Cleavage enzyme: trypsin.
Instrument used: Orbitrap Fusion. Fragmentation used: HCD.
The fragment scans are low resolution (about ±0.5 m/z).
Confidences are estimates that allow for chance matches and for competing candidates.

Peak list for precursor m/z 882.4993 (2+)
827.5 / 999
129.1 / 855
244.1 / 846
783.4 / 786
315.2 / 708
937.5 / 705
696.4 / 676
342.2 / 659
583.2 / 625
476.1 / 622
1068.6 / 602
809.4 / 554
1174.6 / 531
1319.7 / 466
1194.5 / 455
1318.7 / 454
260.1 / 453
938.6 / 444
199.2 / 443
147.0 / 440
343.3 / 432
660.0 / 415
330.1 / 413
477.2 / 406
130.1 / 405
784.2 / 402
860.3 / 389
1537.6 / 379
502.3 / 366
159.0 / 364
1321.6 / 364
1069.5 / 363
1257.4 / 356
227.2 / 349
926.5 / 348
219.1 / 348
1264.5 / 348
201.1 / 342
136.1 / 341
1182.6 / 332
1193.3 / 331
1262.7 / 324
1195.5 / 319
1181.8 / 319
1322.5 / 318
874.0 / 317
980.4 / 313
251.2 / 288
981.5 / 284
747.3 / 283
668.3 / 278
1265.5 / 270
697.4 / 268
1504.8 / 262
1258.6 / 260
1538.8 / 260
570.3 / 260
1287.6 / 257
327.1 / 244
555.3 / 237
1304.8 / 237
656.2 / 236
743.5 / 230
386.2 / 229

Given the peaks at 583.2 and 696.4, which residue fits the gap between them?
With a residue mass of 113.1, leucine or isoleucine (L/I) matches the gap of 113.2.

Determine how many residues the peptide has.
16 residues.

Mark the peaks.
m/z 147.0: y1
m/z 260.1: y2
m/z 502.3: y4
m/z 827.5: y7
m/z 1068.6: y9
m/z 1181.8: y10
m/z 1318.7: y11
m/z 660.0: y11++
m/z 159.0: b2
m/z 583.2: b6
m/z 696.4: b7
m/z 809.4: b8
m/z 937.5: b9
m/z 1262.7: b12
m/z 1504.8: b14
m/z 129.1: y1-H2O
m/z 315.2: b4-H2O
m/z 555.3: a6
m/z 668.3: a7
m/z 697.4: b7 13C
m/z 938.6: b9 13C
m/z 1069.5: y9 13C
m/z 1319.7: y11 13C

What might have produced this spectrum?
ASSSLHILQPLDIELK
Confidence: high, 99%